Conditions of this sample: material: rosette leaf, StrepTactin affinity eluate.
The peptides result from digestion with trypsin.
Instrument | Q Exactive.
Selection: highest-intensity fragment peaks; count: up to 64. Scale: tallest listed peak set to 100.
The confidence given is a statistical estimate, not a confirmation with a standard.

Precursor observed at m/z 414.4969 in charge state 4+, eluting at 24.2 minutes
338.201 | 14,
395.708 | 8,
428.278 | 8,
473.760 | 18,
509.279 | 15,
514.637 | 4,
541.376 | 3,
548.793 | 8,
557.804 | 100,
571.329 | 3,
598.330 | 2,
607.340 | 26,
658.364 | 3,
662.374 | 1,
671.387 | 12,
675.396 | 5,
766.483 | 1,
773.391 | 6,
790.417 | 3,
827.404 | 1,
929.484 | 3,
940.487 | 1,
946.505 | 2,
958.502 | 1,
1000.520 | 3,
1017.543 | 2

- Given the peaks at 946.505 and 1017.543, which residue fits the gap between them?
  The observed gap, 71.038, agrees with the residue mass of alanine (A), 71.037.

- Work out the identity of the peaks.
  - 675.396: y6
- 338.201: y6++
- 790.417: y7
- 395.708: y7++
- 946.505: y9
- 473.760: y9++
- 1017.543: y10
- 509.279: y10++
- 557.804: y11++
- 607.340: y12++
- 671.387: y13++
- 514.637: y15+++
- 541.376: b5
- 766.483: b8
- 571.329: y5-NH3
- 658.364: y6-NH3
- 773.391: y7-NH3
- 929.484: y9-NH3
- 1000.520: y10-NH3
- 548.793: y11-H2O++
- 598.330: y12-H2O++
- 662.374: y13-H2O++

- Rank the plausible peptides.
  ISLKVPAGVDSGSRLR [99%]

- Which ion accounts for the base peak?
  The ion observed at m/z 557.804 is y11++. It represents the last 11 residues (PAGVDSGSRLR), charge 2+.